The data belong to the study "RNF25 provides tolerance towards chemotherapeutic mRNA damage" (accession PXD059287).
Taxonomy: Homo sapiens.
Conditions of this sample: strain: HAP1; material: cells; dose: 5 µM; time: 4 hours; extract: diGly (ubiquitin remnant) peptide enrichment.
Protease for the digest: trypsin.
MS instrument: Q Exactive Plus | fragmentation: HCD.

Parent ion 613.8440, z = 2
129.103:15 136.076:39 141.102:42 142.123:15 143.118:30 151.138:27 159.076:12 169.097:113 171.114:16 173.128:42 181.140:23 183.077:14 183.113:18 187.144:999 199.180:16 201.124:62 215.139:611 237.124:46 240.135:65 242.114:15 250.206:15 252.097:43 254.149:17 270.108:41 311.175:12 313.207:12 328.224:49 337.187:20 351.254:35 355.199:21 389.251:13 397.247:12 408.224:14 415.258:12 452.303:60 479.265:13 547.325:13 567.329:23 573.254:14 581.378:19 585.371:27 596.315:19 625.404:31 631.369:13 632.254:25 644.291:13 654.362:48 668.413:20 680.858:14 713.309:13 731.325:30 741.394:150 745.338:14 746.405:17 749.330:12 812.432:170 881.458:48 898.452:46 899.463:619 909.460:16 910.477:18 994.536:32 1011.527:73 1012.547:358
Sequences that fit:
1) TLISASSDTTVK[+4.0251] (confidence 99%)
Error: +2.5 ppm; Share of listed intensity explained: 76%; Bonds covered: 10 of 11; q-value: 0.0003; Protein: WD repeat-containing protein 48 (WDR48, Q8TAF3); Organism: Homo sapiens; Residues whose order the peaks leave open: T1-L2
Peak assignments:
151.138 y1
159.076 int SA
173.128 int IS-CO
183.113 int IS-H2O
187.144 a2
201.124 int IS
215.139 b2
250.206 y2
328.224 b3
351.254 y3
397.247 b4-H2O
415.258 b4
452.303 y4
567.329 y5
654.362 y6
741.394 y7
812.432 y8
881.458 y9-H2O
899.463 y9
994.536 y10-H2O
1012.547 y10